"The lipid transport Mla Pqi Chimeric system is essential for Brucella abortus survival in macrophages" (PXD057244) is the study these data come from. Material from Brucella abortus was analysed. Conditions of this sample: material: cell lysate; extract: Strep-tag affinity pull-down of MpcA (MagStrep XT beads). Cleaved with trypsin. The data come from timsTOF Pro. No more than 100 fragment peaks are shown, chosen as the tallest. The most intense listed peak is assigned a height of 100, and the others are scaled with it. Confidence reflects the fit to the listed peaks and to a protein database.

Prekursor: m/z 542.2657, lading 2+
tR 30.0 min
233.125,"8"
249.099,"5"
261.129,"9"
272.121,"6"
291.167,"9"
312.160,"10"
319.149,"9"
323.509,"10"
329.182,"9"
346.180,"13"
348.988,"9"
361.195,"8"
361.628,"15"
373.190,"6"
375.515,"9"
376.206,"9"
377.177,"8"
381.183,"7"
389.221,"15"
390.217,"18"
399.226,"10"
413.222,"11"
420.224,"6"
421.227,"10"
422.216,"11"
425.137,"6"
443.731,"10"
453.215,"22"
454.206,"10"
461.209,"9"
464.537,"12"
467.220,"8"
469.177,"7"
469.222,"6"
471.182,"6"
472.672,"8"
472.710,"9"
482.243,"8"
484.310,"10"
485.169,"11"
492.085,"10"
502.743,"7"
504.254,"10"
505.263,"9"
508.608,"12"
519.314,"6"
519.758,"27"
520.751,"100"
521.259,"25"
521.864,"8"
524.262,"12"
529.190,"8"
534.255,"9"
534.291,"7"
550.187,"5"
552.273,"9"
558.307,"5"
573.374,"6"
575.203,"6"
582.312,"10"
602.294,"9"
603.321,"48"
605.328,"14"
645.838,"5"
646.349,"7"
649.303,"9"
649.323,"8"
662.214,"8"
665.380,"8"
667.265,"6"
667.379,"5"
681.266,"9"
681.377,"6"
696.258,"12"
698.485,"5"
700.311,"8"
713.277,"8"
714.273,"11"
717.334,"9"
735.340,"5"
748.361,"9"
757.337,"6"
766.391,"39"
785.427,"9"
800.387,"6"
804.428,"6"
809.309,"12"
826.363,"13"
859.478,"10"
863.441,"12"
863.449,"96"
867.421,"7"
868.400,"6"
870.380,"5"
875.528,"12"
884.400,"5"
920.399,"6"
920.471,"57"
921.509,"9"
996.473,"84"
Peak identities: 390.217 -> y3; 504.254 -> y4; 603.321 -> y5; 766.391 -> y6; 863.441 -> y7; 920.471 -> y8; 373.190 -> y3-NH3; 920.399 -> b8-NH3
Call: YGPYVNWGK (almost certain)
Modifications: none
Mass error: -1.6 ppm
Matched intensity: 15%
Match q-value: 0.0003
Taxon: Brucella abortus
Observed mass: 1082.517 Da
Order taken from the database: W7-K9